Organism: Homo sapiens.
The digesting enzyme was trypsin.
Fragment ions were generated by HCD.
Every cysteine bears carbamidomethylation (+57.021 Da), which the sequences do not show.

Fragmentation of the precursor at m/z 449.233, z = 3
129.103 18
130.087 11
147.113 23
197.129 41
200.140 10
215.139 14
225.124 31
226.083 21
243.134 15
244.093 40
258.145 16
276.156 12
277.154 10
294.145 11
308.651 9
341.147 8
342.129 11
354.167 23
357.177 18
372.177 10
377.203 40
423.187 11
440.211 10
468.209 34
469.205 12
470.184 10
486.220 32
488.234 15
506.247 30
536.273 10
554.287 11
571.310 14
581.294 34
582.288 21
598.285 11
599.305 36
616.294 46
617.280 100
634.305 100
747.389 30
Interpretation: ELENIIQETEK
Assignment confidence: very strong, 99%
Close rivals: n/a
Theoretical neutral mass: 1344.6773 Da
Cleavages seen: 9 of 10
Source protein: Protein OS-9 (OS9, Q13438)
Neutral mass: 1344.677 Da
Fragment annotation: 129.10 y1-H2O, 130.09 y1-NH3, 147.11 y1, 215.14 a2, 225.12 b2-H2O, 226.08 internal EN-H2O, 243.13 b2, 244.09 internal EN, 258.15 y2-H2O, 276.16 y2, 308.65 y5-H2O²⁺, 354.17 b3-H2O, 357.18 internal LEN, 372.18 b3, 377.20 y3, 468.21 b4-H2O, 486.22 b4, 488.23 y4-H2O, 506.25 y4, 571.31 a5, 581.29 b5-H2O, 599.31 b5, 616.29 y5-H2O, 617.28 y5-NH3, 634.31 y5, 747.39 y6